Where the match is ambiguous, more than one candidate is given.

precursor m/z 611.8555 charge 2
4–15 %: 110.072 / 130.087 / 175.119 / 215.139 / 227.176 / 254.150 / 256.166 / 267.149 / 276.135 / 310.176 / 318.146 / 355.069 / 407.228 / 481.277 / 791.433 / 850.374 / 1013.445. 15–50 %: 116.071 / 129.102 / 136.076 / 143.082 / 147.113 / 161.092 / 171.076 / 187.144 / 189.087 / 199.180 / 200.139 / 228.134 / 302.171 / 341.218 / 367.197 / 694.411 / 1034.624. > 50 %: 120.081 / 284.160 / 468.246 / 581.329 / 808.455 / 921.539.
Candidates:
1. STLLNILTGYK (prob. 99%)
Intensity explained: 80%; Backbone bonds with an ion: 9 of 10
Ions assigned:
* 129.102 = y1-H2O
* 130.087 = y1-NH3
* 136.076 = imm(Y)
* 147.113 = y1
* 161.092 = a2
* 171.076 = b2-H2O
* 187.144 = int. TL-CO
* 189.087 = b2
* 199.180 = int. LL-CO
* 200.139 = int. LN-CO
* 215.139 = int. TL
* 227.176 = int. LL
* 228.134 = int. LN
* 284.160 = b3-H2O
* 302.171 = b3
* 310.176 = y2
* 341.218 = int. LLN
* 367.197 = y3
* 468.246 = y4
* 581.329 = y5
* 694.411 = y6
* 791.433 = y7-NH3
* 808.455 = y7
* 921.539 = y8
* 1034.624 = y9

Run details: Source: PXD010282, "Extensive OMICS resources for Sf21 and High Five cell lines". Species in the dataset: Spodoptera frugiperda and Trichoplusia ni. The sample: strain: Sf21; material: cells; extract: tryptic peptides, high pH reversed-phase prefractionated; method: MaxQuant Andromeda peak list, HCD FTMS. Protease for the digest: trypsin. Fragment peaks have been charge-reduced to 1+ wherever their charge could be determined.